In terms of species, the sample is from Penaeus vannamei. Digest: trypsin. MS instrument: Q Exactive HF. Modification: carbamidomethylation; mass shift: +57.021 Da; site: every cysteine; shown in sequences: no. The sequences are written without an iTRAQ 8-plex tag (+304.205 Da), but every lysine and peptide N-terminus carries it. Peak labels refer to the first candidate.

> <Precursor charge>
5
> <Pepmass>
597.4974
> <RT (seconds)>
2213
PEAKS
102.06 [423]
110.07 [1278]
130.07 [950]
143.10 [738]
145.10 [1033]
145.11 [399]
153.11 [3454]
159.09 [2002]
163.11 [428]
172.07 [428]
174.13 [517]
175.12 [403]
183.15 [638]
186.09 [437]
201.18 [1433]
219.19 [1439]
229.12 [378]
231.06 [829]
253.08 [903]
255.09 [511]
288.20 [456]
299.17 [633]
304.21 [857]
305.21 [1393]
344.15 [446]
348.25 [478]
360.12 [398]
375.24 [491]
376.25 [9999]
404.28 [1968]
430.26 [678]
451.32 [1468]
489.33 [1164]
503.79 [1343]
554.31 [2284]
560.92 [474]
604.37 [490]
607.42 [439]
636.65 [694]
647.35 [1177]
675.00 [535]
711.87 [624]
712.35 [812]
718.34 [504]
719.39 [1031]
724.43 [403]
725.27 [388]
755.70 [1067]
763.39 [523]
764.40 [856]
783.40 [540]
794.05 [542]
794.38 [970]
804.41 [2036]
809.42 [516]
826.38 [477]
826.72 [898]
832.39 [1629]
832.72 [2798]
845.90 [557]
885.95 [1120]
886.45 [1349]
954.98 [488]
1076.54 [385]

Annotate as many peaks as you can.
  451.32 y1 +K
  607.42 y2 +R
  304.21 y2++
  430.26 y4++ +HD
  503.79 y5++ +F
  554.31 y6++ +T
  647.35 y7++ +W
  711.87 y8++ +E
  804.41 y10++ +GQ
  885.95 y11++ +Y
  636.65 y12+++ +H
  675.00 y13+++ +D
  755.70 y15+++ +LE
  794.05 y16+++ +D
  832.39 y17+++ +N[Deamidated]
  376.25 b1 +A
  489.33 b2 +I
  719.39 b4 +N[Deamidated]D
  1076.54 b7 +LED
  845.90 b12++
  348.25 a1
  186.09 int. GQ
  229.12 int. IN[Deamidated]
  231.06 int. N[Deamidated]D
  344.15 int. IN[Deamidated]D
  102.06 immonium E
  110.07 immonium H
  159.09 immonium W
  794.38 y16+++ isotope
  832.72 y17+++ isotope
  886.45 y11++ isotope

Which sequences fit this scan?
- AIN[Deamidated]DLEDHYGQEWTFHDRK: confident